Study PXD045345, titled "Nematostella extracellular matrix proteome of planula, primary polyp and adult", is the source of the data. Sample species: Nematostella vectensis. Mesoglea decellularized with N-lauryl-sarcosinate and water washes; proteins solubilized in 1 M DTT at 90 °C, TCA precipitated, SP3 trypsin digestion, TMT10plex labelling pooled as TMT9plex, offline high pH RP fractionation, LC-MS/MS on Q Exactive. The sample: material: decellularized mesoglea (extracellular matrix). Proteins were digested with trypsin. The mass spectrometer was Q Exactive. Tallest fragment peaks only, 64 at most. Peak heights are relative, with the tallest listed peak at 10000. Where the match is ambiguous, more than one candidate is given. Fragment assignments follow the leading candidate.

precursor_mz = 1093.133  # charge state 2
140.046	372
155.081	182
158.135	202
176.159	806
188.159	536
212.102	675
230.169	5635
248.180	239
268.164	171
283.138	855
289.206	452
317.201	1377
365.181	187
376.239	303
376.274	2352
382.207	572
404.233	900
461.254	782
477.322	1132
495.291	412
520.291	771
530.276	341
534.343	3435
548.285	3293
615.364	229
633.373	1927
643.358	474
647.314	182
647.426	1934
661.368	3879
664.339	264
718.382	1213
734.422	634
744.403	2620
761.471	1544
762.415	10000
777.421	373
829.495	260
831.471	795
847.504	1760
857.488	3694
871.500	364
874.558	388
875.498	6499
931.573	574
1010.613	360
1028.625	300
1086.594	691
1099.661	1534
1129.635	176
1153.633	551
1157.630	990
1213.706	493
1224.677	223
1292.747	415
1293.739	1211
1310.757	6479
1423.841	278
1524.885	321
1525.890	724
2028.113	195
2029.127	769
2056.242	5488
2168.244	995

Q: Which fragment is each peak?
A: internal PG (155.081); internal PN (212.102); cleaved tag (230.169); internal PGL (268.164); internal PNA (283.138); a1 (289.206); b1 (317.201); a2 (376.239); y1 (376.274); internal PGLN (382.207); b2 (404.233); b3 (461.254); y2 (477.322); internal PGLNL (495.291); a4 (520.291); b4-H2O (530.276); y3 (534.343); b4 (548.285); a5 (633.373); b5-H2O (643.358); y4 (647.426); b5 (661.368); a6 (734.422); b6-H2O (744.403); y5 (761.471); b6 (762.415); a7 (847.504); b7-H2O (857.488); y6 (874.558); b7 (875.498); y7 (931.573); y8-H2O (1010.613); y8 (1028.625); b9 (1086.594); y9 (1099.661); a10 (1129.635); b10 (1157.630); y10 (1213.706); y11-H2O (1292.747); y11-NH3 (1293.739); y11 (1310.757); y12 (1423.841); y13 (1524.885)

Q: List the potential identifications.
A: [TMT6plex]-SSGSITIPNAPGLNLGTK[TMT6plex] (confidence 0.99)

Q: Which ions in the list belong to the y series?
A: y1, y2, y3, y4, y5, y6, y7, y8, y9, y10, y11, y12 and y13.

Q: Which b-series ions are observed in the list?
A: b1, b2, b3, b4, b5, b6, b7, b9 and b10.

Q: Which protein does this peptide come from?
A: Uncharacterized protein (NEMVEDRAFT_v1g233708, A7SXU0), residues 119 to 136; number of other genes with the same peptide: 1.

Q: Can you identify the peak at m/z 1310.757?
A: The peak at m/z 1310.757 is the ion y11, which here means the last 11 residues (PNAPGLNLGTK), charge 1+.